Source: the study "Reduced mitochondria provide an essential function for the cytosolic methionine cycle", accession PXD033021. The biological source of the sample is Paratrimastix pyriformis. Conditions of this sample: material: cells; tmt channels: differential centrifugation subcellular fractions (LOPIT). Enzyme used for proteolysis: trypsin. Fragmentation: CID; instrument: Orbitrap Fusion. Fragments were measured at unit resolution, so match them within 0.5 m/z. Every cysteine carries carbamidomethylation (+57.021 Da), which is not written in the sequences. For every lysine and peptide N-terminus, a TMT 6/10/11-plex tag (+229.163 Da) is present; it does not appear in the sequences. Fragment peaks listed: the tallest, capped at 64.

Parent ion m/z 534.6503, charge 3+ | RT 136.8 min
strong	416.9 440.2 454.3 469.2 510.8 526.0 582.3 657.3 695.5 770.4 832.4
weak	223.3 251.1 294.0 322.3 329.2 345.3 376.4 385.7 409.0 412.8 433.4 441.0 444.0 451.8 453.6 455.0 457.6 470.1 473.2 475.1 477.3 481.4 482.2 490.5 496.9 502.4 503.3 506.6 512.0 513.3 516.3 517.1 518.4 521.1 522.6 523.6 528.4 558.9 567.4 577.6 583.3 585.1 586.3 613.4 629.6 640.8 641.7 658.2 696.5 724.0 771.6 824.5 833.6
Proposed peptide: DLQALHILFFR [99%]
PTMs: only the fixed ones
Theoretical neutral mass: 1600.9292 Da
Share of listed intensity explained: 69%
Bond coverage: 8 of 10
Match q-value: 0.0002
Source protein: Nuclear cap-binding protein subunit 1 (PAPYR_10227, A0ABQ8U6I2)
Position in protein: 677-687
Neutral mass: 1600.929 Da
Residues the ladder does not order: L2-Q3, F10-R11
Ion assignments: 469.2: y3 | 582.3: y4 | 695.5: y5 | 832.4: y6 | 416.9: y6++ | 473.2: y7++ | 629.6: y10++ | 345.3: b1 | 586.3: b3 | 657.3: b4 | 770.4: b5 | 385.7: b5++ | 454.3: b6++ | 510.8: b7++ | 567.4: b8++ | 640.8: b9++ | 470.1: y3 13C | 583.3: y4 13C | 658.2: b4 13C | 696.5: y5 13C | 771.6: b5 13C | 833.6: y6 13C